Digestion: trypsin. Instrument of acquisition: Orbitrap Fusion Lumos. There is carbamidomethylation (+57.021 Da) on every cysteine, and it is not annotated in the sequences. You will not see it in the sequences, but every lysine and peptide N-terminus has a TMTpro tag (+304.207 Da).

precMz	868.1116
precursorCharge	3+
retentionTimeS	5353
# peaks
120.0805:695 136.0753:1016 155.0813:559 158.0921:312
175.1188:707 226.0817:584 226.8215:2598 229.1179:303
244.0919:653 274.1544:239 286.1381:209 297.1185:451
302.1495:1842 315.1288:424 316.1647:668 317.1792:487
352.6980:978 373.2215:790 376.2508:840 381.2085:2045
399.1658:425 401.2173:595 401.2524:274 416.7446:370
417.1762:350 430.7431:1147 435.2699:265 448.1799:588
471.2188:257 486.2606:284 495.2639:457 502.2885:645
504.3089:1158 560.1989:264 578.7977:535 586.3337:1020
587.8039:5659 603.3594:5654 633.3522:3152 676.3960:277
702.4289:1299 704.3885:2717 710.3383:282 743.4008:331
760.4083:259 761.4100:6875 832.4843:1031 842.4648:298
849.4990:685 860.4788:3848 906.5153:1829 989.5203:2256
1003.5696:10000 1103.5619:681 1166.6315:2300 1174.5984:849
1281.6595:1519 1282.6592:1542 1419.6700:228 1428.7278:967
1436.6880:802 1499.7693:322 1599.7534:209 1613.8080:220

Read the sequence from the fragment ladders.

In neutral form, the 3+ precursor at m/z 868.1116 has a mass of 2601.313 Da.

y series, read from the C-terminus, starting from water plus a proton (19.018):
y1 175.1188: +156.1010 = R
y3 435.2699: +260.1511 = a gap consistent with F + L/I
y5 603.3594: +168.0895 = a gap consistent with A + P
y6 702.4289: +99.0695 = V
y7 849.4990: +147.0701 = F
y8 906.5153: +57.0163 = G
y9 1003.5696: +97.0543 = P
y10 1166.6315: +163.0619 = Y
y11 1281.6595: +115.0280 = D
y12 1428.7278: +147.0683 = F
y13 1499.7693: +71.0415 = A
y14 1613.8080: +114.0387 = N
MH+ minus the last y ion: 988.51 = a gap that this step does not resolve

Take a proton (1.007) as the start and read the b series from the N-terminus:
b1 376.2508: +375.2435 = A with the terminal +304.21
b2 504.3089: +128.0581 = Q
b3 633.3522: +129.0433 = E
b4 704.3885: +71.0363 = A
b5 761.4100: +57.0215 = G
b6 860.4788: +99.0688 = V
b7 989.5203: +129.0415 = E
b8 1103.5619: +114.0416 = N
b9 1174.5984: +71.0365 = A
b11 1436.6880: +262.0896 = a gap consistent with D + F, or M + M
b12 1599.7534: +163.0654 = Y

What the steps support is AQEAGVENAFDYPGFV[168.0895 Da][260.1511 Da]R; they leave the rest open.

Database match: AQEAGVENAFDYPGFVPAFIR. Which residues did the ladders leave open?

PA accounts for the 168.0895 gap (calc. 168.090).
FI accounts for the 260.1511 gap (calc. 260.152).
Whole peptide: calculated 2601.319 Da, measured 2601.313.

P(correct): 0.99
Ion assignments: 120.08 F immonium, 136.08 Y immonium, 155.08 internal PG, 158.09 y(1)-NH3, 175.12 y(1), 226.08 internal EN-H2O, 229.12 internal VE, 244.09 internal EN, 286.14 internal GVE, 297.12 internal ENA-H2O, 302.15 internal PGF, 315.13 internal ENA, 316.16 internal PAF, 376.25 b(1), 401.22 internal PGFV, 435.27 y(3), 448.18 internal NAFD, 502.29 y(9) 2+, 504.31 b(2), 586.33 y(5)-NH3, 603.36 y(5), 633.35 b(3), 676.40 a(4), 702.43 y(6), 704.39 b(4), 743.40 b(5)-H2O, 761.41 b(5), 832.48 a(6), 842.46 b(6)-H2O, 849.50 y(7), 860.48 b(6), 906.52 y(8), 989.52 b(7), 1003.57 y(9), 1103.56 b(8), 1166.63 y(10), 1174.60 b(9), 1281.66 y(11), 1282.66 y(11) M+1, 1419.67 b(11)-NH3, 1428.73 y(12), 1436.69 b(11), 1499.77 y(13), 1599.75 b(12), 1613.81 y(14)